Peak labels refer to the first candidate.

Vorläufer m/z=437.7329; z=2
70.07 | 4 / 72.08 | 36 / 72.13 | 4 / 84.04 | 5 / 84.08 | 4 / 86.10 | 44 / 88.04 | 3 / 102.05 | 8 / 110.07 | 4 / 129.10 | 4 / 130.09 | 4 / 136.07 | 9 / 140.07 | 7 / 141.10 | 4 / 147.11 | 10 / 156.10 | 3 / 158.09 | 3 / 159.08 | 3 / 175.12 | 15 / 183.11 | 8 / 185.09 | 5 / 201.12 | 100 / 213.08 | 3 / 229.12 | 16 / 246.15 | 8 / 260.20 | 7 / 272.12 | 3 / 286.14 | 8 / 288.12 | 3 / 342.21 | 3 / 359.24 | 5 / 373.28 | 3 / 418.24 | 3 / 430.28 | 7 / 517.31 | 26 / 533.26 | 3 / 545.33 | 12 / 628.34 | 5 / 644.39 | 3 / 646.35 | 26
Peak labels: 84.04 -> Imm-E-H2O, 86.10 -> Imm-L/I, 88.04 -> a1, 102.05 -> Imm-E, 158.09 -> y1-NH3, 159.08 -> SA internal, 175.12 -> y1, 201.12 -> a2, 229.12 -> b2, 246.15 -> y2, 288.12 -> ESA internal, 342.21 -> y3-NH3, 359.24 -> y3, 430.28 -> y4, 517.31 -> y5, 628.34 -> y6-H2O, 646.35 -> y6
Top hit: DLESALAR [firm]
Chemical formula: C36H63N11O14 | Monoisotopic mass: 873.4556 Da | Error: -5.0 ppm | Bonds covered: 6 of 7 | Order not shown by the fragments: D1-L2

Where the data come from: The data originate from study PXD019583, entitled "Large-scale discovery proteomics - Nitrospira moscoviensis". The material is from Nitrospira moscoviensis. The digesting enzyme was trypsin. Note that the instrument was Q Exactive.